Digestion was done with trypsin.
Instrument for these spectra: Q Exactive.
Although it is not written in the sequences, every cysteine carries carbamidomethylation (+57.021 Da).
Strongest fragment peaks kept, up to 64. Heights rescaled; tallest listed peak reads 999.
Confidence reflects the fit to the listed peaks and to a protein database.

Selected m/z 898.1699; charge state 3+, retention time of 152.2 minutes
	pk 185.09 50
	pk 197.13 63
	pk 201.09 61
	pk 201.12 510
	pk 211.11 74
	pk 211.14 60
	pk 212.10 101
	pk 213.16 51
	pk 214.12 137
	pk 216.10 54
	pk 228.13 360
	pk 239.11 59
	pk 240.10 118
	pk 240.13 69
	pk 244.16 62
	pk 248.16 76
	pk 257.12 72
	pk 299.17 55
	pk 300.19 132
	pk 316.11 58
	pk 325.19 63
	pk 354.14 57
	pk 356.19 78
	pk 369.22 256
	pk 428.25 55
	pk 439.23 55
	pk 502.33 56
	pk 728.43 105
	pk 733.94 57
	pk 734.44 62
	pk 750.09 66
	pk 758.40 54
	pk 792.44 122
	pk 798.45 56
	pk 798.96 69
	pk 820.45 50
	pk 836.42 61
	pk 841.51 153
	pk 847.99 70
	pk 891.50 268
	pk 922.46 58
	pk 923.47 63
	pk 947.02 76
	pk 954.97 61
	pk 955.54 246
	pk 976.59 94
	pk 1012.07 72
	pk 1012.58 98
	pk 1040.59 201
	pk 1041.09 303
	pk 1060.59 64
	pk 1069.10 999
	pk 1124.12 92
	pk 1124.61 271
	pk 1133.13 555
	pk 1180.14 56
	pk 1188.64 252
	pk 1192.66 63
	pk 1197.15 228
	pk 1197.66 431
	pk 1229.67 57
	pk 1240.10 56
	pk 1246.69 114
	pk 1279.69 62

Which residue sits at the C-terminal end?
Residue: arginine (R).

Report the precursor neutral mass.
2691.488 Da, found by subtracting 1.00728 from the m/z and multiplying the difference by 3.

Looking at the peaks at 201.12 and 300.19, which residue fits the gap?
With a residue mass of 99.07, valine (V) matches the gap of 99.07.

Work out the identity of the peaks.
502.33: y4 | 728.43: y6 +PE | 841.51: y7 +L | 733.94: y12++ | 798.45: y13++ +E | 847.99: y14++ +V | 891.50: y15++ +S | 955.54: y16++ +Q | 1012.07: y17++ +L | 1040.59: y18++ +G | 1069.10: y19++ +G | 1133.13: y20++ +Q | 1197.15: y21++ +Q | 1246.69: y22++ +V | 201.12: b2 +SI | 300.19: b3 +V | 428.25: b4 +Q | 947.02: y16-NH3++ | 1060.59: y19-NH3++ | 1124.12: y20-H2O++ | 1124.61: y20-NH3++ | 1188.64: y21-NH3++ | 211.14: internal-LP | 213.16: internal-IV | 216.10: internal-QS | 228.13: internal-VQ | 257.12: internal-QQ | 299.17: internal-GLQ | 356.19: internal-VQQ | 734.44: y12++ 13C | 798.96: y13++ 13C | 1012.58: y17++ 13C | 1041.09: y18++ 13C | 1197.66: y21++ 13C

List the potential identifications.
SIVQQGGLQSVEQLIRDLPELLTR (0.99)